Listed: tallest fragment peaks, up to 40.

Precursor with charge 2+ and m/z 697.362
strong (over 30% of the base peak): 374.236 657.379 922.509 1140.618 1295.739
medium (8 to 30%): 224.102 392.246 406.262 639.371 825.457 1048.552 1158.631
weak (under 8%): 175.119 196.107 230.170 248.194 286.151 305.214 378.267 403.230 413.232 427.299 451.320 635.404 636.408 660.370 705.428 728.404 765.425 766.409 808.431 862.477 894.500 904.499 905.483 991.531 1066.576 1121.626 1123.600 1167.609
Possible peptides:
  [+304.2071]-S[+79.9663]PPPASAVQR: secure
Chemical formula: C51[13C]7H98N15[15N]2O20P; Intensity explained: 28%; Bond coverage: 4 of 9; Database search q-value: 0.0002; Source protein: Nuclear envelope pore membrane protein POM 121 (Pom121, Q8K3Z9)
Peak annotations:
922.509  y9
825.457  y8
905.483  y9-NH3
728.404  y7
175.119  y1
1121.626  b9-H3PO4
904.499  y9-H2O
305.214  cleaved tag
808.431  y8-NH3
286.151  y2-NH3
413.232  y8++
894.500  b7-H3PO4

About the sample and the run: Origin (species): Mus musculus. Sample conditions: material: chondrocytes; extract: phosphopeptide enriched (Fe-NTA); fraction: 10. The proteins were cleaved with trypsin. Recorded on Orbitrap Fusion Lumos.